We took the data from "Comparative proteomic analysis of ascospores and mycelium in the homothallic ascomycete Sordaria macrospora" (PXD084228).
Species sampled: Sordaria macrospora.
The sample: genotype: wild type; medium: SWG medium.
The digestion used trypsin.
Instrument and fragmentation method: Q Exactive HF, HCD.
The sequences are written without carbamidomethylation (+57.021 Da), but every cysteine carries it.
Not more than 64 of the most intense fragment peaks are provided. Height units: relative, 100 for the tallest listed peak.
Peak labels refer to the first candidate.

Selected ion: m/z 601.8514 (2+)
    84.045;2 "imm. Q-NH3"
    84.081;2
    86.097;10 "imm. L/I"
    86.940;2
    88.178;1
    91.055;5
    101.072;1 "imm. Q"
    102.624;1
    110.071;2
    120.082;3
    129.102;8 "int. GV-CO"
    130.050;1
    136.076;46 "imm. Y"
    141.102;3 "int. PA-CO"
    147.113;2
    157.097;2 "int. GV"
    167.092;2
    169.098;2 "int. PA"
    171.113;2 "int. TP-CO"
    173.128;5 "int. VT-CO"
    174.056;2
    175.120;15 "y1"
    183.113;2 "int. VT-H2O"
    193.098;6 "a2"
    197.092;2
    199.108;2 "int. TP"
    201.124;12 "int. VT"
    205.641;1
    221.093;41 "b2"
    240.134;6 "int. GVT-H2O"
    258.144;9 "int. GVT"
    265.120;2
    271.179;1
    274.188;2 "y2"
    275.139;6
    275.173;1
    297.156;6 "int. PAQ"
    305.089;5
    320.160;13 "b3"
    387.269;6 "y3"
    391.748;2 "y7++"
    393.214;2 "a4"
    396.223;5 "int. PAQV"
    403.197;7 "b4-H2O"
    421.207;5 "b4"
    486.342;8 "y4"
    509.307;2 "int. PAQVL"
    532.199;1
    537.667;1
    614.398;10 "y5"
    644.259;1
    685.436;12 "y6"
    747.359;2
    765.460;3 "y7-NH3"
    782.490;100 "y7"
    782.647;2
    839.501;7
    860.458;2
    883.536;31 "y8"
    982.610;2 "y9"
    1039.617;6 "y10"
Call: YGVTPAQVLVR 99%
PTMs: none | Chemical formula: C55H91N15O15 | Error: +5.3 ppm | Bonds covered: 10 of 10 | Protein: NADP-dependent oxidoreductase domain-containing protein (SMACR_03933, A0A8S9A1G3) | Observed mass: 1201.688 Da | Order not shown by the fragments: none